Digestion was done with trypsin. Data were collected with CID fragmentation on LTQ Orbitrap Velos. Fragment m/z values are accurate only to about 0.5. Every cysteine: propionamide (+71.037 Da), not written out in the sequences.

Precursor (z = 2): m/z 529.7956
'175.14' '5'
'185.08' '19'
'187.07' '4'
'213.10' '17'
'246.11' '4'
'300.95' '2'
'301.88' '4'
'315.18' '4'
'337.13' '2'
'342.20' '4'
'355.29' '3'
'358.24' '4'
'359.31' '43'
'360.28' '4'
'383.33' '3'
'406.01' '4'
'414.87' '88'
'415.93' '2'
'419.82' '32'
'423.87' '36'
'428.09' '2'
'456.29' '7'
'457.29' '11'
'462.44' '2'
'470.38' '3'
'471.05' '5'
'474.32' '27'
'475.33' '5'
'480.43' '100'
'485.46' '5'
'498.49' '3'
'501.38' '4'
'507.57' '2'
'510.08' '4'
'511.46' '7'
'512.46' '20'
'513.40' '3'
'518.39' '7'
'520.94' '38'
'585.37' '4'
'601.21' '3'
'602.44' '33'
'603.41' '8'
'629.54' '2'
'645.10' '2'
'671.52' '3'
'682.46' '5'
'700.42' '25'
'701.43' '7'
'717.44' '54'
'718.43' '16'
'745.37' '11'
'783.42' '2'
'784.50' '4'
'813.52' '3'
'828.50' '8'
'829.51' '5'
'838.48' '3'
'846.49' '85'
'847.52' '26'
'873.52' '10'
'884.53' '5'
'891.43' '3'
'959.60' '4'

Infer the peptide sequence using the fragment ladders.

A precursor at m/z 529.7956 with charge 2+ means a neutral mass of 1057.577 Da.

The y-ion series, read from the C-terminus, with a start of 19.018 (water plus a proton):
y1 175.14: +156.12 = R
y2 246.11: +70.97 = A
y3 359.31: +113.20 = L/I
y4 474.32: +115.01 = D
y5 602.44: +128.12 = K/Q
y6 717.44: +115.00 = D
y7 846.49: +129.05 = E
y8 959.60: +113.11 = L/I
Step from the last y ion to MH+: 98.98 = V

Reading from the N-terminal end, the b series starts at a proton (1.007):
b2 213.10: +212.09 = maybe D + P, or L/I + V; order not shown
b4 457.29: +244.19 = maybe D + E, or F + P, or L/I + M, or M(+15.99) + P; order not shown
b6 700.42: +243.13 = maybe D + K/Q, or E + N, or G + W, or R + S; order not shown
b7 813.52: +113.10 = L/I
b8 884.53: +71.01 = A
Delta (MH+ - H2O - last b): 156.04 = R

The spectrum matches VLEDKDIAR, whose calculated mass is 1057.577 Da. Telling L from I or K from Q takes more than these masses.

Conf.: 0.99
Annotation:
y1: 175.14
a2: 185.08
b2: 213.10
y2: 246.11
y3: 359.31
y3 iso1: 360.28
y7-H2O²⁺: 414.87
y7²⁺: 423.87
y4-H2O: 456.29
b4: 457.29
y4: 474.32
y4 iso1: 475.33
y8²⁺: 480.43
precursor-H2O²⁺: 520.94
y5: 602.44
y5 iso1: 603.41
b6-H2O: 682.46
b6: 700.42
b6 iso1: 701.43
y6: 717.44
y6 iso1: 718.43
b7: 813.52
y7-H2O: 828.50
y7: 846.49
y7 iso1: 847.52
b8: 884.53
y8: 959.60